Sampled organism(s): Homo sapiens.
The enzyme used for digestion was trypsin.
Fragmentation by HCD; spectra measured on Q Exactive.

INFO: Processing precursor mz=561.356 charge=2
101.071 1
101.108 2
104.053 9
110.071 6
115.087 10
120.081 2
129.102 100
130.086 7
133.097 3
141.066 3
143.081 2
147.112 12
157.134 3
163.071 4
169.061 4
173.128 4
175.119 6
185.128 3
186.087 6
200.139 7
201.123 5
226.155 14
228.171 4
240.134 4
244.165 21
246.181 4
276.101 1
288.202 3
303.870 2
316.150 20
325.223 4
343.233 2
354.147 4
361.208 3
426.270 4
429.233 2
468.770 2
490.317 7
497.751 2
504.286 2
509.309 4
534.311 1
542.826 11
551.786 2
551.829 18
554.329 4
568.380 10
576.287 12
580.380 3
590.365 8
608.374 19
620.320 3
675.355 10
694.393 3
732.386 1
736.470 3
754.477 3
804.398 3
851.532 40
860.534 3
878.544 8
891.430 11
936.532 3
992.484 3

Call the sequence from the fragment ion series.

The precursor's neutral mass is 1120.697 Da, given m/z 561.356 and charge 2+.

The y ions, taken from the C-terminus, build up from water plus a proton (19.018):
y1 147.112: +128.094 = K
y2 244.165: +97.053 = P
y3 343.233: +99.068 = V
y5 568.380: +225.147 = a gap (could be K + P, in either order)
y 754.477: +186.097 = a gap (could be W, or S + V, in either order)
y 851.532: +97.055 = P
Remaining mass between the last y ion and MH+: 270.17 = a gap, not read here

Take a proton (1.007) as the start and read the b series from the N-terminus:
b2 143.081: +142.074 = a mass that would fit A + A
b 554.329: +411.248 = a gap, not read here
b 878.544: +324.215 = a gap, not read here
From the final b ion to the whole peptide (MH+ minus water): 225.15 = a gap (could be K + P, in either order)

Across the two ladders, b 143.081 to the complement of y 851.532: 128.10 = K

From these steps alone: [142.074]KP[186.097][225.147]VPK.

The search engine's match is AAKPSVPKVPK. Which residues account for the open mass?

The gap of 142.074 is AA, calculated 142.074.
The gap of 186.097 is SV, calculated 186.100.
The gap of 225.147 is PK, calculated 225.148.
Its calculated mass is 1120.697 Da, and the precursor gives 1120.697.

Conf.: almost certain
Annotation:
- 101.11: Imm-K
- 115.09: a2
- 129.10: y1-H2O
- 130.09: y1-NH3
- 143.08: b2
- 147.11: y1
- 226.16: y2-H2O
- 244.17: y2
- 325.22: y3-H2O
- 343.23: y3
- 426.27: y8(2+)
- 490.32: y9(2+)
- 509.31: int(PSVPK)
- 554.33: b6
- 568.38: y5
- 608.37: int(PSVPKV)
- 736.47: y7-H2O
- 754.48: y7
- 851.53: y8
- 860.53: b9-H2O
- 878.54: b9